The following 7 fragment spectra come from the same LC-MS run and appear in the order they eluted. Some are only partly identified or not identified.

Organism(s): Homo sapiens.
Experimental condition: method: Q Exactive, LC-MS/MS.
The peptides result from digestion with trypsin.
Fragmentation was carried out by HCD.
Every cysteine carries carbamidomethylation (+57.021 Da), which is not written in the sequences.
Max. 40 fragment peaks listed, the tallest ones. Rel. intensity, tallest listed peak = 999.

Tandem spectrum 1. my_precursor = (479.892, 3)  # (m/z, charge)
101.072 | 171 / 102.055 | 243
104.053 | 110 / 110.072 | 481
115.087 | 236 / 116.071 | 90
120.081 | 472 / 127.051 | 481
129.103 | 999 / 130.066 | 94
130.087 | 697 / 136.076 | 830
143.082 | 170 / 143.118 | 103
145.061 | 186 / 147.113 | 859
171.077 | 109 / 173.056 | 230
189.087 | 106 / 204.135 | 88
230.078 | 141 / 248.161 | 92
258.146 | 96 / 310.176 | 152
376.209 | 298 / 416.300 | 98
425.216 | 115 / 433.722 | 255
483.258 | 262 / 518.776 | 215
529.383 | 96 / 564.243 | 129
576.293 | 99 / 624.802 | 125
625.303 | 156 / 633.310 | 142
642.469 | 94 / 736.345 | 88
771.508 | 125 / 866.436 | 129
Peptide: GDNN(+0.98)AVDDRGLYK
Assignment confidence: very likely, 90%
Could also be: GDN(+0.98)NAVDDRGLYK, long shot, 10%
The site of the modification is ambiguous.
Calculated monoisotopic mass: 1436.6532 Da | Share of listed intensity explained: 60% | Cleavages seen: 8 of 12
Peak assignments (top candidate):
101.072 | 171 = none / 102.055 | 243 = none
104.053 | 110 = none / 110.072 | 481 = none
115.087 | 236 = none / 116.071 | 90 = none
120.081 | 472 = none / 127.051 | 481 = none
129.103 | 999 = y1-H2O / 130.066 | 94 = none
130.087 | 697 = y1-NH3 / 136.076 | 830 = imm. Y
143.082 | 170 = none / 143.118 | 103 = none
145.061 | 186 = a2 / 147.113 | 859 = y1
171.077 | 109 = none / 173.056 | 230 = b2
189.087 | 106 = none / 204.135 | 88 = none
230.078 | 141 = internal DN / 248.161 | 92 = none
258.146 | 96 = none / 310.176 | 152 = y2
376.209 | 298 = y6^2 / 416.300 | 98 = none
425.216 | 115 = none / 433.722 | 255 = y7^2
483.258 | 262 = y8^2 / 518.776 | 215 = y9^2
529.383 | 96 = none / 564.243 | 129 = none
576.293 | 99 = y10^2 / 624.802 | 125 = y11-NH3^2
625.303 | 156 = y11-NH3^2 isotope / 633.310 | 142 = y11^2
642.469 | 94 = none / 736.345 | 88 = none
771.508 | 125 = none / 866.436 | 129 = y7

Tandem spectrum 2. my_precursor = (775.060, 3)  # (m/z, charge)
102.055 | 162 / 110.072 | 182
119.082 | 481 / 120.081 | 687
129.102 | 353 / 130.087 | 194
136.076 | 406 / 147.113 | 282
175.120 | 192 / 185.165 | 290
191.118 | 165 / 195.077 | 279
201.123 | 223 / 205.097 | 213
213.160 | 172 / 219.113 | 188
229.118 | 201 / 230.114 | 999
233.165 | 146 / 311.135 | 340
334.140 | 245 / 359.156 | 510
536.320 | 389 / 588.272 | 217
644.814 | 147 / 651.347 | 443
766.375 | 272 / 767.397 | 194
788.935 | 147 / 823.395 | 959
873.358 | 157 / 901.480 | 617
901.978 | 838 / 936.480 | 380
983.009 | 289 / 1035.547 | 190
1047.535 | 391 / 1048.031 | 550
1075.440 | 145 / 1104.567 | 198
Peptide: TQEYPEGRDVIVIGN(+0.98)DITFR
Assignment confidence: near certain, 99%
Calculated monoisotopic mass: 2322.1492 Da | Share of listed intensity explained: 71% | Cleavages seen: 11 of 19
Peak assignments:
102.055 | 162 = imm. E / 110.072 | 182 = none
119.082 | 481 = none / 120.081 | 687 = imm. F
129.102 | 353 = none / 130.087 | 194 = none
136.076 | 406 = imm. Y / 147.113 | 282 = none
175.120 | 192 = y1 / 185.165 | 290 = internal VI-CO
191.118 | 165 = none / 195.077 | 279 = none
201.123 | 223 = internal DI-CO / 205.097 | 213 = none
213.160 | 172 = internal VI / 219.113 | 188 = none
229.118 | 201 = internal DI / 230.114 | 999 = b2
233.165 | 146 = none / 311.135 | 340 = none
334.140 | 245 = none / 359.156 | 510 = b3
536.320 | 389 = y4 / 588.272 | 217 = b10^2
644.814 | 147 = b11^2 / 651.347 | 443 = y5
766.375 | 272 = y6 / 767.397 | 194 = none
788.935 | 147 = none / 823.395 | 959 = y7
873.358 | 157 = none / 901.480 | 617 = y16^2
901.978 | 838 = y16^2 isotope / 936.480 | 380 = y8
983.009 | 289 = y17^2 / 1035.547 | 190 = y9
1047.535 | 391 = y18^2 / 1048.031 | 550 = y18^2 isotope
1075.440 | 145 = none / 1104.567 | 198 = none

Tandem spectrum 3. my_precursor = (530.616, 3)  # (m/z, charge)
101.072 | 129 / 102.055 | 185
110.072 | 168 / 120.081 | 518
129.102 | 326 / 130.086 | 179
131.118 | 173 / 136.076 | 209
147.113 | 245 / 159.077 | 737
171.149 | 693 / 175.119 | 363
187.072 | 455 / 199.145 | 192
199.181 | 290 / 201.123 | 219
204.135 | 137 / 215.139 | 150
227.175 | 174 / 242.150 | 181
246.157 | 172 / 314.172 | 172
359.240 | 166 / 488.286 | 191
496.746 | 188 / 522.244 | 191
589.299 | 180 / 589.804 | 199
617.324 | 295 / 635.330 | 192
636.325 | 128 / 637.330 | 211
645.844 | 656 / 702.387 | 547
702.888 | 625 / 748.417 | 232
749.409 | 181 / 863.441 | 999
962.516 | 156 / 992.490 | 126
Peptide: DALLREFQEEIAR
Assignment confidence: near certain, 99%
Calculated monoisotopic mass: 1588.8209 Da | Share of listed intensity explained: 50% | Cleavages seen: 8 of 12
Peak assignments:
101.072 | 129 = imm. Q / 102.055 | 185 = imm. E
110.072 | 168 = none / 120.081 | 518 = imm. F
129.102 | 326 = none / 130.086 | 179 = none
131.118 | 173 = none / 136.076 | 209 = none
147.113 | 245 = none / 159.077 | 737 = a2
171.149 | 693 = none / 175.119 | 363 = y1
187.072 | 455 = b2 / 199.145 | 192 = none
199.181 | 290 = none / 201.123 | 219 = none
204.135 | 137 = none / 215.139 | 150 = none
227.175 | 174 = none / 242.150 | 181 = none
246.157 | 172 = y2 / 314.172 | 172 = internal EIA
359.240 | 166 = y3 / 488.286 | 191 = y4
496.746 | 188 = none / 522.244 | 191 = none
589.299 | 180 = y9^2 / 589.804 | 199 = y9^2 isotope
617.324 | 295 = y5 / 635.330 | 192 = none
636.325 | 128 = none / 637.330 | 211 = y10-NH3^2
645.844 | 656 = y10^2 / 702.387 | 547 = y11^2
702.888 | 625 = y11^2 isotope / 748.417 | 232 = none
749.409 | 181 = none / 863.441 | 999 = none
962.516 | 156 = none / 992.490 | 126 = none

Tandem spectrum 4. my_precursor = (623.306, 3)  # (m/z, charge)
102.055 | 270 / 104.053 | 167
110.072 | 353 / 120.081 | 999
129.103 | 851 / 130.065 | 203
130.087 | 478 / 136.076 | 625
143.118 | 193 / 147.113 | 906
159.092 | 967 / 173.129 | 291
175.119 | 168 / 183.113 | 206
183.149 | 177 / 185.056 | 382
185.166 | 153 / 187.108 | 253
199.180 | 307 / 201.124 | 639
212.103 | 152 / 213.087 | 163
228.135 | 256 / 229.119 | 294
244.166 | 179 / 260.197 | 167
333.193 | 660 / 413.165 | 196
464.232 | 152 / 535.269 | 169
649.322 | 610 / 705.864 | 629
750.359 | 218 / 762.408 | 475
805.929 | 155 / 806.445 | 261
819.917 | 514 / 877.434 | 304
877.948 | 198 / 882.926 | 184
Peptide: NN(+0.98)DLLYRDLSQAMWK
Assignment confidence: very likely, 90%
Could also be: N(+0.98)NDLLYRDLSQAMWK, long shot, 5%
The site of the modification is ambiguous.
Calculated monoisotopic mass: 1866.8934 Da | Share of listed intensity explained: 63% | Cleavages seen: 10 of 14
Peak assignments (top candidate):
102.055 | 270 = none / 104.053 | 167 = imm. M
110.072 | 353 = none / 120.081 | 999 = none
129.103 | 851 = y1-H2O / 130.065 | 203 = none
130.087 | 478 = y1-NH3 / 136.076 | 625 = imm. Y
143.118 | 193 = none / 147.113 | 906 = y1
159.092 | 967 = imm. W / 173.129 | 291 = internal LS-CO
175.119 | 168 = none / 183.113 | 206 = internal LS-H2O
183.149 | 177 = none / 185.056 | 382 = none
185.166 | 153 = none / 187.108 | 253 = none
199.180 | 307 = none / 201.124 | 639 = internal LS
212.103 | 152 = none / 213.087 | 163 = none
228.135 | 256 = none / 229.119 | 294 = internal DL
244.166 | 179 = none / 260.197 | 167 = none
333.193 | 660 = y2 / 413.165 | 196 = none
464.232 | 152 = y3 / 535.269 | 169 = y4
649.322 | 610 = y10^2 / 705.864 | 629 = y11^2
750.359 | 218 = y6 / 762.408 | 475 = y12^2
805.929 | 155 = none / 806.445 | 261 = none
819.917 | 514 = y13^2 / 877.434 | 304 = y14^2
877.948 | 198 = none / 882.926 | 184 = none

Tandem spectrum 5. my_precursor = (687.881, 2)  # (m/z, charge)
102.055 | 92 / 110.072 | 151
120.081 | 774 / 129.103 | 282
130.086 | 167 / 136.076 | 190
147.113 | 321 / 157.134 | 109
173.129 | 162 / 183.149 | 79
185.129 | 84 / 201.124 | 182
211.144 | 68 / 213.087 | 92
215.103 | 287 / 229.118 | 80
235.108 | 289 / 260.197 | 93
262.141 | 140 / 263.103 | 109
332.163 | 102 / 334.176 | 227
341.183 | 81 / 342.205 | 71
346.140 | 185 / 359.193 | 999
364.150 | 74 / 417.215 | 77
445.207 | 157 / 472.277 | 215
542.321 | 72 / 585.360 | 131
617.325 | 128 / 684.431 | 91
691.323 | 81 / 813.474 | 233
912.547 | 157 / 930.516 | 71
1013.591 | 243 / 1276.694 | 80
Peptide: VN(+0.98)FTVEVLLPDK
Assignment confidence: near certain, 99%
Calculated monoisotopic mass: 1373.7442 Da | Share of listed intensity explained: 83% | Cleavages seen: 10 of 11
Peak assignments:
102.055 | 92 = imm. E / 110.072 | 151 = none
120.081 | 774 = imm. F / 129.103 | 282 = y1-H2O
130.086 | 167 = y1-NH3 / 136.076 | 190 = none
147.113 | 321 = y1 / 157.134 | 109 = none
173.129 | 162 = internal TV-CO / 183.149 | 79 = internal LP-CO
185.129 | 84 = none / 201.124 | 182 = internal TV
211.144 | 68 = internal LP / 213.087 | 92 = internal PD
215.103 | 287 = b2 / 229.118 | 80 = internal VE
235.108 | 289 = internal N(+0.98)F-CO / 260.197 | 93 = none
262.141 | 140 = y2 / 263.103 | 109 = internal N(+0.98)F
332.163 | 102 = none / 334.176 | 227 = a3
341.183 | 81 = y3-H2O / 342.205 | 71 = internal EVL
346.140 | 185 = internal N(+0.98)FT-H2O / 359.193 | 999 = y3
364.150 | 74 = internal N(+0.98)FT / 417.215 | 77 = none
445.207 | 157 = b4-H2O / 472.277 | 215 = y4
542.321 | 72 = none / 585.360 | 131 = y5
617.325 | 128 = none / 684.431 | 91 = y6
691.323 | 81 = none / 813.474 | 233 = y7
912.547 | 157 = y8 / 930.516 | 71 = none
1013.591 | 243 = y9 / 1276.694 | 80 = none

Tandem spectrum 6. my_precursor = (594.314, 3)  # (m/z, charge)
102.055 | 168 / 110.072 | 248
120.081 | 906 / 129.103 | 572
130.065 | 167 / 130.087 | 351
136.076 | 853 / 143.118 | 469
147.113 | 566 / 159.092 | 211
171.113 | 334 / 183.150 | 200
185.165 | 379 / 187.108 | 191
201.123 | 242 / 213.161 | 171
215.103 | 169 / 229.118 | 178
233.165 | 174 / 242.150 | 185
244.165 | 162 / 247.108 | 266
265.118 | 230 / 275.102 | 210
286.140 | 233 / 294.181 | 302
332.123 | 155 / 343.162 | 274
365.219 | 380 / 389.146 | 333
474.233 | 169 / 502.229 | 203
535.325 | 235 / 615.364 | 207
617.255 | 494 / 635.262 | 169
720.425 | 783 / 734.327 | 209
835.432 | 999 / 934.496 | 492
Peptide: EYGGLDVLVN(+0.98)NAGIAFK
Assignment confidence: toss-up, 55%
Could also be: EYGGLDVLVNN(+0.98)AGIAFK, long shot, 30%
The site of the modification is ambiguous.
Peak assignments (top candidate):
102.055 | 168 = a1 / 110.072 | 248 = none
120.081 | 906 = imm. F / 129.103 | 572 = y1-H2O
130.065 | 167 = none / 130.087 | 351 = y1-NH3
136.076 | 853 = imm. Y / 143.118 | 469 = internal GL-CO
147.113 | 566 = y1 / 159.092 | 211 = none
171.113 | 334 = internal GL / 183.150 | 200 = none
185.165 | 379 = internal VL-CO / 187.108 | 191 = internal DV-CO
201.123 | 242 = internal LD-CO / 213.161 | 171 = internal VL
215.103 | 169 = internal DV / 229.118 | 178 = internal LD
233.165 | 174 = none / 242.150 | 185 = internal AGI
244.165 | 162 = none / 247.108 | 266 = none
265.118 | 230 = a2 / 275.102 | 210 = b2-H2O
286.140 | 233 = internal GLD / 294.181 | 302 = y2
332.123 | 155 = b3-H2O / 343.162 | 274 = internal GGLD
365.219 | 380 = y3 / 389.146 | 333 = b4-H2O
474.233 | 169 = none / 502.229 | 203 = b5-H2O
535.325 | 235 = y5 / 615.364 | 207 = none
617.255 | 494 = b6-H2O / 635.262 | 169 = b6
720.425 | 783 = none / 734.327 | 209 = none
835.432 | 999 = y8 / 934.496 | 492 = y9

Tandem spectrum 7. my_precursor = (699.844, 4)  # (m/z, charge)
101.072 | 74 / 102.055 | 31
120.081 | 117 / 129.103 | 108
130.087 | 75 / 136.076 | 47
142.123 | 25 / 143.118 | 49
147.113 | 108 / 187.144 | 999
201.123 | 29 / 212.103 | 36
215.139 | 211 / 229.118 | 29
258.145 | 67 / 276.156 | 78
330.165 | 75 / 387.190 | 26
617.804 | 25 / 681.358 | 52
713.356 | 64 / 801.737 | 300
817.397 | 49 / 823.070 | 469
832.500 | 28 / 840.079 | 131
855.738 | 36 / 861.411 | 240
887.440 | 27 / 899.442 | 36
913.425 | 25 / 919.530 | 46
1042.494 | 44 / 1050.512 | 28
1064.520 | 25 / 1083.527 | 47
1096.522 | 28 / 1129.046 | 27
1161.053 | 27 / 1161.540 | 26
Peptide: TLDPNSPRDFIDSFLIRM(+15.99)QEEEK
Assignment confidence: toss-up, 60%
Peak assignments:
101.072 | 74 = imm. Q / 102.055 | 31 = imm. E
120.081 | 117 = imm. F / 129.103 | 108 = y1-H2O
130.087 | 75 = y1-NH3 / 136.076 | 47 = none
142.123 | 25 = none / 143.118 | 49 = none
147.113 | 108 = y1 / 187.144 | 999 = a2
201.123 | 29 = internal LD-CO / 212.103 | 36 = internal PN
215.139 | 211 = b2 / 229.118 | 29 = internal LD
258.145 | 67 = y2-H2O / 276.156 | 78 = y2
330.165 | 75 = b3 / 387.190 | 26 = y3-H2O
617.804 | 25 = none / 681.358 | 52 = y11-CH4SO^2
713.356 | 64 = y11^2 / 801.737 | 300 = none
817.397 | 49 = none / 823.070 | 469 = y20^3
832.500 | 28 = none / 840.079 | 131 = none
855.738 | 36 = none / 861.411 | 240 = y21^3
887.440 | 27 = none / 899.442 | 36 = none
913.425 | 25 = none / 919.530 | 46 = none
1042.494 | 44 = none / 1050.512 | 28 = none
1064.520 | 25 = none / 1083.527 | 47 = none
1096.522 | 28 = none / 1129.046 | 27 = none
1161.053 | 27 = none / 1161.540 | 26 = none